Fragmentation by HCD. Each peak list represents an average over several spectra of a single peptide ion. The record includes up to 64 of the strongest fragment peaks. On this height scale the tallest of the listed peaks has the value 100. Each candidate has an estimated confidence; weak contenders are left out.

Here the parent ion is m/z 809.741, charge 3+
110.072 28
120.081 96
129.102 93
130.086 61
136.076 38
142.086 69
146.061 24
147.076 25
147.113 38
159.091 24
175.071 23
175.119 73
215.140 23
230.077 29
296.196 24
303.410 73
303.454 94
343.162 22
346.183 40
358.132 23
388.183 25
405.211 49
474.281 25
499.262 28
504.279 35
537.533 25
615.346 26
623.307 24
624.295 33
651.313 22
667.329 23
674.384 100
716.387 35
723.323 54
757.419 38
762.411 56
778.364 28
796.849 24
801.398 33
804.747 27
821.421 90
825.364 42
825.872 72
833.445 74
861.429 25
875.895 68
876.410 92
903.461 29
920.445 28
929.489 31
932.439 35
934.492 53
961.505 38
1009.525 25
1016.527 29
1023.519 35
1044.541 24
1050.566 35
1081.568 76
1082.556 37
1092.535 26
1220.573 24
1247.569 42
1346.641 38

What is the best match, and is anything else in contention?
SSNVKVTTEN[+0.9840]GEVFLM[+15.9949]GLVTER
Est. probability: 0.99

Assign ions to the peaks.
immonium F 120.08
a_2 147.08
b_2 175.07
y_1 175.12
b_4 388.18
y_3 405.21
y_4 504.28
b_6 615.35
b_12(2+) 624.30
y_6 674.38
b_7 716.39
y_7-64 757.42
y_7 821.42
y_8 934.49
y_9 1081.57
y_9+i 1082.56
b_12 1247.57
b_13 1346.64

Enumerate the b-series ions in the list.
b2, b4, b6, b7, b12 and b13.

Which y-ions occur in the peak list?
y1, y3, y4, y6, y7, y8 and y9.

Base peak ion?
The ion y_6 accounts for m/z 674.384: the last 6 residues (GLVTER), charge 1+.